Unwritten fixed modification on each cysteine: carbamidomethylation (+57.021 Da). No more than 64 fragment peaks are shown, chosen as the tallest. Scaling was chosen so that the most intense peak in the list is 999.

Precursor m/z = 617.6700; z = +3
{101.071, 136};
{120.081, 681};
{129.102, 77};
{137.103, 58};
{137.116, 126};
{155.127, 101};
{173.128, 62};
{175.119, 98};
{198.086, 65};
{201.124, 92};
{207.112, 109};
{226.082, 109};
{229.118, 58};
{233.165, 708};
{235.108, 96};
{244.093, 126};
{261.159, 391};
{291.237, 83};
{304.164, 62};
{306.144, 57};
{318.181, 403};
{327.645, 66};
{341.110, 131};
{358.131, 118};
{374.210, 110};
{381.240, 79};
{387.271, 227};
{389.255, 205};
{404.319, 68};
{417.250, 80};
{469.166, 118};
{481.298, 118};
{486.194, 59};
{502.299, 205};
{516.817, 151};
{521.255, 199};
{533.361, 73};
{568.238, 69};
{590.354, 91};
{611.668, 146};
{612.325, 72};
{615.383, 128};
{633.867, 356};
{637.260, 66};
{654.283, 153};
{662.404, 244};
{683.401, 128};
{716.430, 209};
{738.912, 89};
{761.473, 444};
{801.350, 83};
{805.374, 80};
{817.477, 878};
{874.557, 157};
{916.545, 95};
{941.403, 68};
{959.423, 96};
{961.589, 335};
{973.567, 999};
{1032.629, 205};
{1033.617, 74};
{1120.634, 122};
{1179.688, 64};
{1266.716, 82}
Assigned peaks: 120.081 imm. F, 175.119 y1+, 304.164 int(FGV), 318.181 int(IFG), 387.271 y3+, 389.255 int(KIF), 417.250 int(IFGV), 502.299 y4+, 611.668 p-H2O+++, 615.383 y5+, 716.430 y6+, 817.477 y7+, 916.545 y8+, 973.567 y9+, 1120.634 y10+
Proposed sequence: YN[Deamidated]PNKIFGVTTLDIVR 0.55; or YNPN[Deamidated]KIFGVTTLDIVR 0.45
From protein: Malate dehydrogenase, mitochondrial (MDH2, P40926)

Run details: The origin of the sample is Homo sapiens. Dissociation method: HCD.